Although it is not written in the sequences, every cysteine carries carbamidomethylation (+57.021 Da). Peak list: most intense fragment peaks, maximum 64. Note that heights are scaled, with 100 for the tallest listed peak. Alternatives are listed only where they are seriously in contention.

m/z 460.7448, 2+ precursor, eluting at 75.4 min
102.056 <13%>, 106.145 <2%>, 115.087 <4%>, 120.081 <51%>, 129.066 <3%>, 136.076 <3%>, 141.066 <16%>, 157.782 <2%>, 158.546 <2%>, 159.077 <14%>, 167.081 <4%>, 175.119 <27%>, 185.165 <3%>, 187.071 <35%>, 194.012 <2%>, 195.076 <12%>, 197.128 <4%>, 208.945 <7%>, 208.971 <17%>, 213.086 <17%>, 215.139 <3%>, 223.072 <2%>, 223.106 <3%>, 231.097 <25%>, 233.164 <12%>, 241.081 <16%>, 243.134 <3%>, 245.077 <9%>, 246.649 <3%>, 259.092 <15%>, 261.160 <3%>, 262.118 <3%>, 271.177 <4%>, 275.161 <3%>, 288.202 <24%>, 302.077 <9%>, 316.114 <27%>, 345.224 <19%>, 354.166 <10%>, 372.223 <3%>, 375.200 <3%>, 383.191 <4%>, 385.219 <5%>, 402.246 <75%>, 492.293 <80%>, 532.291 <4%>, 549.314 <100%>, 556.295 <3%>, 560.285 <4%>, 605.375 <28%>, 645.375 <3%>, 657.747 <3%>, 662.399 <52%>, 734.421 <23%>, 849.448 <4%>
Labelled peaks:
175.119  y1
288.202  y2
345.224  y3
492.293  y4
246.649  y4^2
605.375  y5
734.421  y6
849.448  y7
187.071  b2
316.114  b3
271.177  y2-NH3
159.077  a2
215.139  internal EI-CO
233.164  internal IF-CO
243.134  internal EI
245.077  internal DE
261.160  internal IF
102.056  Imm-E
120.081  Imm-F
Call: ADEIFGLR
Reliability: 99%
Lower-ranked matches: none found
Modified residues: none
Elemental formula: C41H65N11O13
Monoisotopic mass: 919.4763 Da
Share of listed intensity explained: 46%
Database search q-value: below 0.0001
Organism: Liquorilactobacillus hordei

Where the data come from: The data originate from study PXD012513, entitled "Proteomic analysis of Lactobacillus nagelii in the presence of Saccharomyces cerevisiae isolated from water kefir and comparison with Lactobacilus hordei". Sample conditions: organism: Liquorilactobacillus hordei; strain: TMW 1.1822; material: whole culture cells; treatment: none (single culture); time: 10 hour; medium: water kefir medium. Proteins were cut into peptides with trypsin. The spectra come from Q Exactive HF, and fragmentation was by HCD.